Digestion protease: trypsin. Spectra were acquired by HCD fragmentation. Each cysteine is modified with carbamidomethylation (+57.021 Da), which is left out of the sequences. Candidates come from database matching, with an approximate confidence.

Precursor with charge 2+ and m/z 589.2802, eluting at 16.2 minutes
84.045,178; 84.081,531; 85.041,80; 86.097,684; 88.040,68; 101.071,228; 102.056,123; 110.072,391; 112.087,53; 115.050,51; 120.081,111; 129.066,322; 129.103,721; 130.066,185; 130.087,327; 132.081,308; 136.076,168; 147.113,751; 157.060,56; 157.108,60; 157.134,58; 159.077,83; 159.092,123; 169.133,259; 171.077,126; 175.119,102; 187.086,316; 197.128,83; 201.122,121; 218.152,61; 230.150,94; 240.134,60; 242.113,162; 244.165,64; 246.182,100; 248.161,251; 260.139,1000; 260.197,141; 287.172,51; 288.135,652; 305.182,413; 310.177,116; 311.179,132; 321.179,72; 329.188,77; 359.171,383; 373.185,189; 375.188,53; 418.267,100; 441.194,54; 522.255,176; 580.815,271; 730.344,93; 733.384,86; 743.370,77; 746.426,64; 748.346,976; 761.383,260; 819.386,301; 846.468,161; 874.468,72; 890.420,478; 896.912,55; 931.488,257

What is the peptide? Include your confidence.
TWAAPESNSSK 99%

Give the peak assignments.
84.05 [imm(E-18)], 84.08 [imm(K-17)], 102.06 [imm(E)], 129.10 [y(1)-18], 130.09 [y(1)-17], 147.11 [y(1)], 159.09 [imm(W)], 240.13 [AAP internal], 260.14 [a(2)], 288.14 [b(2)], 321.18 [y(3)], 359.17 [b(3)], 522.26 [y(5)], 730.34 [y(7)-18], 748.35 [y(7)], 819.39 [y(8)], 890.42 [y(9)]

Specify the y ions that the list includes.
y1, y3, y5, y7, y8 and y9.

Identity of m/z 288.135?
m/z 288.135 is b(2): the first 2 residues (TW), charge 1+.

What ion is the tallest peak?
The peak at m/z 260.139 is a(2): the first 2 residues (TW), charge 1+, minus CO.

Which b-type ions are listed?
b2 and b3.